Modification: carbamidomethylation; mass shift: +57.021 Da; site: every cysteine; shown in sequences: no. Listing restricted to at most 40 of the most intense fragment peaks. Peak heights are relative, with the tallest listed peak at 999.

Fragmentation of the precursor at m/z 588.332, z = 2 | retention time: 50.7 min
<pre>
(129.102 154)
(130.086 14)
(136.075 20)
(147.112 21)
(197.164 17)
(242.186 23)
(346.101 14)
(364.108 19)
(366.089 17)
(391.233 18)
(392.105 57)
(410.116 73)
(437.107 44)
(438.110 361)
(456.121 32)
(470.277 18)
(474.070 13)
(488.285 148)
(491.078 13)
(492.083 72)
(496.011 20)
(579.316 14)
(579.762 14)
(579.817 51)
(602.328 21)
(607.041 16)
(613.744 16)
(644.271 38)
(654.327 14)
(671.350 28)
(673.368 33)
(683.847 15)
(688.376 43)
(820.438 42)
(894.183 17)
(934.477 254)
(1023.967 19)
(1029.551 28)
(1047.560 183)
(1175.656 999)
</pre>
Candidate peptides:
- KLNFANPPFK [firm, 99%]
Chemical formula: C57H86N14O13
Calculated monoisotopic mass: 1174.6499 Da
Explained intensity: 69%
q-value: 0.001
Protein: Dual specificity mitogen-activated protein kinase kinase 4 (MAP2K4, P45985)
Location: 45-54
Species: Homo sapiens
Precursor neutral mass: 1174.649 Da
Assigned peaks: 1175.66 = precursor; 934.48 = y8; 1047.56 = y9; 129.10 = y1-H2O; 488.29 = y4; 579.82 = precursor-NH3(2+); 688.38 = b6; 820.44 = y7; 673.37 = y6; 671.35 = b6-NH3; 1029.55 = b9; 242.19 = b2; 147.11 = y1; 602.33 = y5; 470.28 = y4-H2O; 391.23 = y3; 130.09 = y1-NH3

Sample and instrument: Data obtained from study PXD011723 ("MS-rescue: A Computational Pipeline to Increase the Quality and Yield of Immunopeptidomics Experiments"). Source species: Homo sapiens. Was there a digestion step? No, the peptides were measured without protease treatment. Acquisition instrument: Orbitrap Fusion Lumos.